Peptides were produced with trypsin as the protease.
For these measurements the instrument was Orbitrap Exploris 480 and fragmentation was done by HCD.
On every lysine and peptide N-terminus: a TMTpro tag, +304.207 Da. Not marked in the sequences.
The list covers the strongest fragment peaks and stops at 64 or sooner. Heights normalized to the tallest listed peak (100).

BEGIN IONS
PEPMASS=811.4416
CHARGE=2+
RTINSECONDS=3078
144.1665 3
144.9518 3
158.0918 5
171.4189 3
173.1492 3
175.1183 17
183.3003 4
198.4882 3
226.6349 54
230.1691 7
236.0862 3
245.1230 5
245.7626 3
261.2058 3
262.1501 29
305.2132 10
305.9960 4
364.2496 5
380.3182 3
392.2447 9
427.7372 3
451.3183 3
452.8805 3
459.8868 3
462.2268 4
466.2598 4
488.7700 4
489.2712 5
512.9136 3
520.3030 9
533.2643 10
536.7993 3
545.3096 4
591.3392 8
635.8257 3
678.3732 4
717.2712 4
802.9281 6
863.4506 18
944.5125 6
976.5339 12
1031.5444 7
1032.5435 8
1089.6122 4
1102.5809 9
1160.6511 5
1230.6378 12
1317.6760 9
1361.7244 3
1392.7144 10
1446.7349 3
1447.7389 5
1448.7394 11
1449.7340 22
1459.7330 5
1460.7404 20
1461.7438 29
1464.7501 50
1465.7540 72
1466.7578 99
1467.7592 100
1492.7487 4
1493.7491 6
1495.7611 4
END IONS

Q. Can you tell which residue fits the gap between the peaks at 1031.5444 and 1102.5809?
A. Peak-to-peak difference 71.0365; matches alanine (A), residue mass 71.0371.

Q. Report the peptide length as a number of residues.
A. The peptide has 13 residues.

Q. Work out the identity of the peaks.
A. 175.1183 -> y1; 262.1501 -> y2; 462.2268 -> y4; 533.2643 -> y5; 944.5125 -> y9; 1031.5444 -> y10; 1102.5809 -> y11; 1230.6378 -> y12; 392.2447 -> b1; 520.3030 -> b2; 591.3392 -> b3; 678.3732 -> b4; 863.4506 -> b6; 976.5339 -> b7; 1089.6122 -> b8; 1160.6511 -> b9; 158.0918 -> y1-NH3; 245.1230 -> y2-NH3; 364.2496 -> a1; 802.9281 -> precursor-NH3(2+); 305.2132 -> whole tag; 1032.5435 -> y10 isotope

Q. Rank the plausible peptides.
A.
1) SQASGQLLAAESR: 0.99

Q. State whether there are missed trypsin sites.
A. No, none.

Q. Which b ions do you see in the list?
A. b1, b2, b3, b4, b6, b7, b8 and b9.

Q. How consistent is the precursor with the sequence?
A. A theoretical m/z of 811.4451 puts the error at -4.3 ppm.